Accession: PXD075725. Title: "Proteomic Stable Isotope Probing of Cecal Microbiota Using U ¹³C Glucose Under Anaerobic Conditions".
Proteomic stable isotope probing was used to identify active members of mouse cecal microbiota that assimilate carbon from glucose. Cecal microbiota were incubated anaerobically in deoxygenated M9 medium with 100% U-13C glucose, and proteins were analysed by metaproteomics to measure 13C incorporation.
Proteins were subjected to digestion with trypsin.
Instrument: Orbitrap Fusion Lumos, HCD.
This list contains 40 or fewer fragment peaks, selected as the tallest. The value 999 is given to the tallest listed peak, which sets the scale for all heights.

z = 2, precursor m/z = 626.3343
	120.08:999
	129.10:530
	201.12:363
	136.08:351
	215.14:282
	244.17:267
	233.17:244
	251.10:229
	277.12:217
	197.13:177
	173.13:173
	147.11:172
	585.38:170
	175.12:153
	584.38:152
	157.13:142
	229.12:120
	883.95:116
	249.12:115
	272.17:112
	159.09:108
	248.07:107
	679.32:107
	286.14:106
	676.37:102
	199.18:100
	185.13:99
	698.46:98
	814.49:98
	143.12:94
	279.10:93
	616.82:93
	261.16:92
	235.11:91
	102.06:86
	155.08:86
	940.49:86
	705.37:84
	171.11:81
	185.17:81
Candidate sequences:
- DYFEIPINLK - fairly confident
PTMs: none; Elemental formula: C60H90N12O17; Calculated monoisotopic mass: 1250.6547 Da; Error: -0.5 ppm; Matched intensity: 37%; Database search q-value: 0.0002; Order not fixed by the main ion series: D1-Y2, F3-I5, P6-L9
Labelled peaks:
imm. F 120.08
y1-H2O 129.10
imm. Y 136.08
a2 251.10
y1 147.11
y5 584.38
b2 279.10
imm. E 102.06